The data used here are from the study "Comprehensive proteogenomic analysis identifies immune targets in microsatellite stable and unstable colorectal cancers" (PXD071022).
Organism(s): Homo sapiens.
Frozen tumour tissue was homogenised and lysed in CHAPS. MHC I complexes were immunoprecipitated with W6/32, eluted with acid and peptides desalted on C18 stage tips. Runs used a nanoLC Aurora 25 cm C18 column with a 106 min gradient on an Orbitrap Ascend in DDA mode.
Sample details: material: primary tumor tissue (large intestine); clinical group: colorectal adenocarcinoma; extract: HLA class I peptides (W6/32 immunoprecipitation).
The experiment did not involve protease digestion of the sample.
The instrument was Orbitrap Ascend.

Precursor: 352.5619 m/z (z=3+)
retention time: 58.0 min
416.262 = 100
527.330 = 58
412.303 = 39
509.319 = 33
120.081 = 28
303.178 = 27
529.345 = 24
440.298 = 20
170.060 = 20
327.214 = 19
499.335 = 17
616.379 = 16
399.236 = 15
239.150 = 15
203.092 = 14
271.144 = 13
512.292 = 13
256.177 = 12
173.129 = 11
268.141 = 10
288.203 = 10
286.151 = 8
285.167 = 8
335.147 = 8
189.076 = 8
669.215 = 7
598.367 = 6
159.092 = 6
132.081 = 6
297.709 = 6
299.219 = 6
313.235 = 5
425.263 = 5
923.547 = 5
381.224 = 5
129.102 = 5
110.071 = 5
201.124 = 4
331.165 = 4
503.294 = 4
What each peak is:
288.203: y2+ +RL
416.262: y3+ +Q
529.345: y4+ +I
616.379: y5+ +S
256.177: b2+ +VR
327.214: b3+ +A
440.298: b4+ +L
527.330: b5+ +S
399.236: y3-NH3+
598.367: y5-H2O+
239.150: b2-NH3+
120.081: b2-NH3++
509.319: b5-H2O+
299.219: a3+
412.303: a4+
499.335: a5+
173.129: internal LS-CO
201.124: internal LS
285.167: internal QR
Sequence: VRALSIQRL
Posterior probability: 0.99
Modifications: none
Mass error: +2.6 ppm
Cleavages seen: 6 of 8
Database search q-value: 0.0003
Observed mass: 1054.664 Da